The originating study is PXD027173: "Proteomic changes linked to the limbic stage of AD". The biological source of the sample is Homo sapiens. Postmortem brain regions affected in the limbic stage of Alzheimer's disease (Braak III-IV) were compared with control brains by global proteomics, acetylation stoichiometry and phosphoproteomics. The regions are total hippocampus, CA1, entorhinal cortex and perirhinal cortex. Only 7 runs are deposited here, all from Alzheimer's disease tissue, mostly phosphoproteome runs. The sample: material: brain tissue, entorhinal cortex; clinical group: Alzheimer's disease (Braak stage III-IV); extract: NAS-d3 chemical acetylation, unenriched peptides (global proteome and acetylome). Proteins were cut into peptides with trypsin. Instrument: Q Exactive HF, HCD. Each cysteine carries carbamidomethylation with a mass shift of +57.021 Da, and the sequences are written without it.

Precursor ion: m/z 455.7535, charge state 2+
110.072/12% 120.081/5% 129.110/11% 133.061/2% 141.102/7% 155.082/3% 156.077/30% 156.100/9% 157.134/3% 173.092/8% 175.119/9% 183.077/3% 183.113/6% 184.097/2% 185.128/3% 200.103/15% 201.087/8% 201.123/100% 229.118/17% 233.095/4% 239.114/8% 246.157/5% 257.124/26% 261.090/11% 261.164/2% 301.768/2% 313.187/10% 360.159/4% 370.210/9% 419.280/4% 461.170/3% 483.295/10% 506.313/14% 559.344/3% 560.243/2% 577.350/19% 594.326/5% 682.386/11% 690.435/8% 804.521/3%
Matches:
1. DIAQLLTH, probability 0.99
Intensity explained: 62%
Bond coverage: 5 of 7
Protein's organism: Homo sapiens
Identified fragments:
mz,ion
156.077,y1 +H
257.124,y2 +T
370.210,y3 +L
483.295,y4 +L
682.386,y6 +AQ
229.118,b2 +DI
239.114,y2-H2O
594.326,y5-NH3
201.123,a2
157.134,IA-CO internal
185.128,IA internal
200.103,AQ internal
313.187,IAQ internal
110.072,imm H